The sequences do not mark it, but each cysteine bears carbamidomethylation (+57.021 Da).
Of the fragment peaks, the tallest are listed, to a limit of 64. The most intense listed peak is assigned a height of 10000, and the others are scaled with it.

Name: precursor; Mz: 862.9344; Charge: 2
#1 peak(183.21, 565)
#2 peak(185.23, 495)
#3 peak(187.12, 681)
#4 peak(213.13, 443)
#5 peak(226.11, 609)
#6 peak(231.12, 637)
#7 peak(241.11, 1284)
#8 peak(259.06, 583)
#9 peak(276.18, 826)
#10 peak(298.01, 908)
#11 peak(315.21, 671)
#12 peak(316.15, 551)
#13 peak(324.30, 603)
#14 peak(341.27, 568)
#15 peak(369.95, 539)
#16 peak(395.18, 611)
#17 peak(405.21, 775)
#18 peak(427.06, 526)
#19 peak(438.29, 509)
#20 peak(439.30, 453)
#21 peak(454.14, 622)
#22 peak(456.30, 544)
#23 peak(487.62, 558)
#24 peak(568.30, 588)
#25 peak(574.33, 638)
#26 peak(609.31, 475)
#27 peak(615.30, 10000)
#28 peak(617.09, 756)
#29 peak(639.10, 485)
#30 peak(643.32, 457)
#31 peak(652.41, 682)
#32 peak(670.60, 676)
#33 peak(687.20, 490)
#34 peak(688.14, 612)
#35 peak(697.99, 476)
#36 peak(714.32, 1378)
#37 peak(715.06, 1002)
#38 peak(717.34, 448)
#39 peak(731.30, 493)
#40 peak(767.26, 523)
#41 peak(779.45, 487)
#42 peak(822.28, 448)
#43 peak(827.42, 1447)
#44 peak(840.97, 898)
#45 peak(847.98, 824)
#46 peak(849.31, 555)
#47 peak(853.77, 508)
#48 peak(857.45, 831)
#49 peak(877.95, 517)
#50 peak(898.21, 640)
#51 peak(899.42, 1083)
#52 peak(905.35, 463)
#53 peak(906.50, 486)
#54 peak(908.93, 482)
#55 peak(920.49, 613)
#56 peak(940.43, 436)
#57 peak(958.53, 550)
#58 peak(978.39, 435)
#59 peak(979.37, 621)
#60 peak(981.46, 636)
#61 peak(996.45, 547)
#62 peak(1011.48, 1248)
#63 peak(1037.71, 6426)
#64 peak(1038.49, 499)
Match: EEEGENPLLVPLEEK
Confidence in the match: very high
Molecular formula: C75H121N17O29 | Calculated monoisotopic mass: 1723.8516 Da | Precursor mass error: +1.5 ppm | Cleavages seen: 8 of 14 | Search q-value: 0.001 | Protein's organism: Mus musculus | Neutral mass: 1723.854 Da | Order not shown by the fragments: E1-E5, P11-L12, E14-K15
Peak identities:
#1 peak(183.21, 565) <?>
#2 peak(185.23, 495) <?>
#3 peak(187.12, 681) <?>
#4 peak(213.13, 443) <?>
#5 peak(226.11, 609) <?>
#6 peak(231.12, 637) <a2>
#7 peak(241.11, 1284) <b2-H2O>
#8 peak(259.06, 583) <?>
#9 peak(276.18, 826) <y2>
#10 peak(298.01, 908) <?>
#11 peak(315.21, 671) <?>
#12 peak(316.15, 551) <?>
#13 peak(324.30, 603) <?>
#14 peak(341.27, 568) <?>
#15 peak(369.95, 539) <?>
#16 peak(395.18, 611) <?>
#17 peak(405.21, 775) <y3>
#18 peak(427.06, 526) <b4-H2O>
#19 peak(438.29, 509) <?>
#20 peak(439.30, 453) <?>
#21 peak(454.14, 622) <?>
#22 peak(456.30, 544) <?>
#23 peak(487.62, 558) <?>
#24 peak(568.30, 588) <?>
#25 peak(574.33, 638) <b5>
#26 peak(609.31, 475) <?>
#27 peak(615.30, 10000) <y5>
#28 peak(617.09, 756) <?>
#29 peak(639.10, 485) <?>
#30 peak(643.32, 457) <?>
#31 peak(652.41, 682) <?>
#32 peak(670.60, 676) <?>
#33 peak(687.20, 490) <?>
#34 peak(688.14, 612) <b6>
#35 peak(697.99, 476) <?>
#36 peak(714.32, 1378) <y6>
#37 peak(715.06, 1002) <?>
#38 peak(717.34, 448) <?>
#39 peak(731.30, 493) <?>
#40 peak(767.26, 523) <b7-H2O>
#41 peak(779.45, 487) <?>
#42 peak(822.28, 448) <?>
#43 peak(827.42, 1447) <y7>
#44 peak(840.97, 898) <?>
#45 peak(847.98, 824) <?>
#46 peak(849.31, 555) <?>
#47 peak(853.77, 508) <?>
#48 peak(857.45, 831) <?>
#49 peak(877.95, 517) <?>
#50 peak(898.21, 640) <?>
#51 peak(899.42, 1083) <?>
#52 peak(905.35, 463) <?>
#53 peak(906.50, 486) <?>
#54 peak(908.93, 482) <?>
#55 peak(920.49, 613) <?>
#56 peak(940.43, 436) <y8>
#57 peak(958.53, 550) <?>
#58 peak(978.39, 435) <?>
#59 peak(979.37, 621) <?>
#60 peak(981.46, 636) <?>
#61 peak(996.45, 547) <?>
#62 peak(1011.48, 1248) <b9>
#63 peak(1037.71, 6426) <y9>
#64 peak(1038.49, 499) <?>

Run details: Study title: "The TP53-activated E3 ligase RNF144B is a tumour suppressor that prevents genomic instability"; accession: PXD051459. The sample material stems from Mus musculus. Digestion of the proteins employed trypsin. The peptide ions were fragmented by HCD; the mass spectrometer was Orbitrap Eclipse. The fragment scans are low resolution (about ±0.5 m/z).